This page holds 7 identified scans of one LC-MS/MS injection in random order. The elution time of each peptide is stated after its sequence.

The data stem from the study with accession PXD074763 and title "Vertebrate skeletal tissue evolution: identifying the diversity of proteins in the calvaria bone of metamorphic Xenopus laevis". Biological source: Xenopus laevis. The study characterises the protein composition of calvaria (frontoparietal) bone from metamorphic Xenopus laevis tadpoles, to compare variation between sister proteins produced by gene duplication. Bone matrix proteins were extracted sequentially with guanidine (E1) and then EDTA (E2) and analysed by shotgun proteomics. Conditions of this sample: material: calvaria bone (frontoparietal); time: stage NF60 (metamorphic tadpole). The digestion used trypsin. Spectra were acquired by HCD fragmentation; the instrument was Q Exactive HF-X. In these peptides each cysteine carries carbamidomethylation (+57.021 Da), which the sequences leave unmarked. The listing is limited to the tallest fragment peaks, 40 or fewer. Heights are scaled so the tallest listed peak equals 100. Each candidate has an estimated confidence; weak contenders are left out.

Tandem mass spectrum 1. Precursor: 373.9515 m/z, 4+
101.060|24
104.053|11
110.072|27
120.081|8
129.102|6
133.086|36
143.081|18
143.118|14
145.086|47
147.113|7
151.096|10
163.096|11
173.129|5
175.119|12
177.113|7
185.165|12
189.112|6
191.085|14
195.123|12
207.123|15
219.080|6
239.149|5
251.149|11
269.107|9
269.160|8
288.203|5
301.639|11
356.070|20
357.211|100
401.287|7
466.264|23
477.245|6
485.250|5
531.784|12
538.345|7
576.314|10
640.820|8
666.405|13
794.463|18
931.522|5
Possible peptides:
* VLSMMHQQHLLR (confidence 0.99)
Fragment ions: 104.053 M immonium | 110.072 H immonium | 175.119 y1 | 185.165 a2 | 288.203 y2 | 401.287 y3 | 466.264 y7(2+) | 531.784 y8(2+) | 538.345 y4 | 640.820 y10(2+) | 666.405 y5 | 794.463 y6 | 931.522 y7
RT (min): 23.9

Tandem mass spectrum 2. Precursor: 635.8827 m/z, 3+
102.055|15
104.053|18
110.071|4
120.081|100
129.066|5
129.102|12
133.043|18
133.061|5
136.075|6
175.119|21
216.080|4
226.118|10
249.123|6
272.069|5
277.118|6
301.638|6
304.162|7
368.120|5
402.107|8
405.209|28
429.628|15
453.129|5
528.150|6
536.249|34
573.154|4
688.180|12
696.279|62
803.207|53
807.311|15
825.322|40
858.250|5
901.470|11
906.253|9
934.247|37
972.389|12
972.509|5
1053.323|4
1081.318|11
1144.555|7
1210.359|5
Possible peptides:
* DCCHDDMFECMTER (confidence 0.99)
Fragment ions: 102.055 E immonium | 104.053 M immonium | 110.071 H immonium | 120.081 F immonium | 133.043 C(cam) immonium | 175.119 y1 | 249.123 int. FE-28 | 277.118 int. FE | 304.162 y2 | 368.120 int. HDD | 402.107 b6(2+) | 405.209 y3 | 528.150 int. CHDD | 536.249 y4 | 573.154 b4 | 688.180 b5 | 696.279 y5 | 803.207 b6 | 807.311 y6-18 | 825.322 y6 | 906.253 a7 | 934.247 b7 | 972.389 y7 | 1053.323 a8 | 1081.318 b8 | 1210.359 b9
RT (min): 33.6

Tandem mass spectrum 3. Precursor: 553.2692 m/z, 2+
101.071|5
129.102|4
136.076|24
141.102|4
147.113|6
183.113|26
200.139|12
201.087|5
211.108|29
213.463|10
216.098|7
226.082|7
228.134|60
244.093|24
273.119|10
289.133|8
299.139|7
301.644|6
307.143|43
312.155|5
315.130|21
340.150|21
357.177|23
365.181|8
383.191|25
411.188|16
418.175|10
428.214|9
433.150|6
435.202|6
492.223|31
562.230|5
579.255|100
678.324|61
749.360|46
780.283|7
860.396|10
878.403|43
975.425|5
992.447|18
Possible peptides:
* LNEAVSGQCK (confidence 0.99)
Fragment ions: 101.071 Q immonium | 129.102 y1-18 | 147.113 y1 | 200.139 a2 | 201.087 int. EA | 211.108 b2-17 | 216.098 int. NE-28 | 226.082 int. NE-18 | 228.134 b2 | 244.093 int. NE | 273.119 int. SGQ | 289.133 y2-18 | 307.143 y2 | 315.130 int. NEA | 340.150 b3-17 | 357.177 b3 | 411.188 b4-17 | 418.175 y3-17 | 428.214 b4 | 433.150 int. SGQC | 435.202 y3 | 492.223 y4 | 562.230 y5-17 | 579.255 y5 | 678.324 y6 | 749.360 y7 | 860.396 y8-18 | 878.403 y8 | 975.425 y9-17 | 992.447 y9
RT (min): 13.5

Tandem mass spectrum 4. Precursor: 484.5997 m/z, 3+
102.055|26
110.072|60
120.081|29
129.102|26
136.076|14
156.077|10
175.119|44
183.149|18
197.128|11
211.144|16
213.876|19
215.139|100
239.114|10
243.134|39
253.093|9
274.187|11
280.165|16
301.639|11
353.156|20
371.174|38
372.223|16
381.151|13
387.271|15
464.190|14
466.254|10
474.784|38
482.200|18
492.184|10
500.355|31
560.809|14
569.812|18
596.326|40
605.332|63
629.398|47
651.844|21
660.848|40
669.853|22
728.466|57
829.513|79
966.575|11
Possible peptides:
* LEAGDHTVELLVR (confidence 0.99)
Fragment ions: 102.055 E immonium | 110.072 H immonium | 175.119 y1 | 215.139 a2 | 239.114 int. HT | 243.134 b2 | 253.093 int. DH | 274.187 y2 | 381.151 int. AGDH | 387.271 y3 | 474.784 y8-18(2+) | 500.355 y4 | 560.809 y10-18(2+) | 569.812 y10(2+) | 596.326 y11-18(2+) | 605.332 y11(2+) | 629.398 y5 | 660.848 y12-18(2+) | 669.853 y12(2+) | 728.466 y6 | 829.513 y7 | 966.575 y8
RT (min): 32.6

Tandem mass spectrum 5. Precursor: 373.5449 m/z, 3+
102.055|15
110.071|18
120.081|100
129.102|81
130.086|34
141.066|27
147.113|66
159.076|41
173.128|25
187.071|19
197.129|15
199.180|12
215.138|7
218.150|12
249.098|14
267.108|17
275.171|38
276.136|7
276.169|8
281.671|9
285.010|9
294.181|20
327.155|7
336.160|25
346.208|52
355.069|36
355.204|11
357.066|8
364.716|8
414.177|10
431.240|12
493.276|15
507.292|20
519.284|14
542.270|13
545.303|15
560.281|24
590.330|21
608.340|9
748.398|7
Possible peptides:
* ELKPGTFAGAK (confidence 0.99)
Fragment ions: 102.055 a1 | 120.081 F immonium | 129.102 y1-18 | 130.086 y1-17 | 141.066 int. GT-18 | 147.113 y1 | 159.076 int. GT | 215.138 a2 | 218.150 y2 | 275.171 y3 | 276.136 int. FAG | 346.208 y4 | 493.276 y5 | 507.292 b5-18 | 608.340 b6-18 | 748.398 y8
RT (min): 17.7

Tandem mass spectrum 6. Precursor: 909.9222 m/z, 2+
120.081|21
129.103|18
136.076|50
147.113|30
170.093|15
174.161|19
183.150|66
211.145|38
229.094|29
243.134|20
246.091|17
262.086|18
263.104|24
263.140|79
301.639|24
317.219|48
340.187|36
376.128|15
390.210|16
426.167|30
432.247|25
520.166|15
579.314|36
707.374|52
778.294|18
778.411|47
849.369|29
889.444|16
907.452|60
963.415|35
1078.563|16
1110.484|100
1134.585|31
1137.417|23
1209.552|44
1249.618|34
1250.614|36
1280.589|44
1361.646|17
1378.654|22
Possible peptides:
* FDYLAVFNGGETDNTR (confidence 0.99)
Fragment ions: 120.081 F immonium | 136.076 Y immonium | 229.094 int. NGG | 263.104 b2 | 390.210 y3 | 426.167 b3 | 849.369 y8 | 963.415 y9 | 1110.484 y10 | 1209.552 y11 | 1280.589 y12
Apparently also in the isolation window: NMNCIEM(ox)GGNPLENGGIEAGAFDGLK, 3+, precursor 908.74. Ions: 147.113 y1 | 246.091 b2 | 317.219 y3 | 432.247 y4 | 520.166 b4 | 579.314 y5 | 707.374 y7 | 778.411 y8 | 907.452 y9 | 1134.585 y12 | 1137.417 b10
RT (min): 52.9

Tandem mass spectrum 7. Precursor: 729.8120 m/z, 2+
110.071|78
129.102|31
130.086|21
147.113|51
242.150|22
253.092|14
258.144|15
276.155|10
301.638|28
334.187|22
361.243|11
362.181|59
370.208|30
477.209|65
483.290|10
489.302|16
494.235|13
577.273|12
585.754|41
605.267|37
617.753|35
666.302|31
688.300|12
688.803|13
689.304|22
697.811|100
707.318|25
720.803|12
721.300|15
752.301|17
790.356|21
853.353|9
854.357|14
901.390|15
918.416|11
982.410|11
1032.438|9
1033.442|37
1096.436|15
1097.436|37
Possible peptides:
* (pyro)-QIHDQM(ox)TQDSEK (confidence 0.99)
Fragment ions: 110.071 H immonium | 129.102 y1-18 | 130.086 y1-17 | 147.113 y1 | 253.092 int. HD | 258.144 y2-18 | 276.155 y2 | 334.187 a3 | 362.181 b3 | 477.209 b4 | 494.235 int. IHDQ | 577.273 a5 | 585.754 y10-64(2+) | 605.267 b5 | 617.753 y10(2+) | 688.300 b6-64 | 689.304 y6-18 | 697.811 precursor-64(2+) | 707.318 y6 | 720.803 precursor-18(2+) | 721.300 precursor-17(2+) | 752.301 b6 | 790.356 y7-64 | 853.353 b7 | 854.357 y7 | 918.416 y8-64 | 982.410 y8 | 1032.438 b9-64 | 1033.442 y9-64 | 1096.436 b9 | 1097.436 y9
RT (min): 13.8